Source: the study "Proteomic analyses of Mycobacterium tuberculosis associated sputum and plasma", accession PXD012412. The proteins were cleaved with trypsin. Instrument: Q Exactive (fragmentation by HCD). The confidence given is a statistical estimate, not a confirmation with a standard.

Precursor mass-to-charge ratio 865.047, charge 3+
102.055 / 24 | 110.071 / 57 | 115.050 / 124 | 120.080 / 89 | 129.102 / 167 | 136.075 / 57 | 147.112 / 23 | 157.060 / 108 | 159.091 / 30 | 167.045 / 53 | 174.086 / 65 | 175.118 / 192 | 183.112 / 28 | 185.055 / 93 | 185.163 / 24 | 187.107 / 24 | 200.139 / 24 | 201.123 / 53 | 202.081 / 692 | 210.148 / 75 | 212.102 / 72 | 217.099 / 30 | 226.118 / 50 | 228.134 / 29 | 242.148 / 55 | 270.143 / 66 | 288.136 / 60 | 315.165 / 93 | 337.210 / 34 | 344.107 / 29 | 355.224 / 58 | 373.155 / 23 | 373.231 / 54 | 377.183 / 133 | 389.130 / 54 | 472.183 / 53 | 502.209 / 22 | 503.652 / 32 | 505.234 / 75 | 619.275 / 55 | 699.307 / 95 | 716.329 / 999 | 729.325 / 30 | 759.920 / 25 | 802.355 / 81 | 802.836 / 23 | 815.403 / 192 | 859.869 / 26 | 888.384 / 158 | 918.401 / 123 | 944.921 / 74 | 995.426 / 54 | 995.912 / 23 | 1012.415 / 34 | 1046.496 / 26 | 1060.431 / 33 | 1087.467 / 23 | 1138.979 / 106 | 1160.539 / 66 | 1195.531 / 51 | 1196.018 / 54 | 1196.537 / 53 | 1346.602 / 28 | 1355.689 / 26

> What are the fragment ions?
102.055 E immonium, 174.086 a2, 175.118 y1, 185.055 b2-NH3, 200.139 internal-NL-CO, 202.081 b2, 212.102 internal-PN, 217.099 internal-LC, 228.134 internal-NL, 288.136 internal-LCA, 315.165 b3, 472.183 b5-NH3, 505.234 y4, 619.275 y5, 699.307 y6-NH3, 716.329 y6, 729.325 y13-NH3²⁺, 802.355 y14²⁺, 815.403 y7, 859.869 y15²⁺, 888.384 y16²⁺, 918.401 y8, 944.921 y17²⁺, 1046.496 y9, 1160.539 y10, 1196.537 y22²⁺, 1346.602 y12

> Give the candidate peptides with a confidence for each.
SNLCALCIGDEQGENKCVPNSNER
Confidence: very high, 99%

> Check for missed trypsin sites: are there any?
Missed cleavages: 1; C-terminal to K16.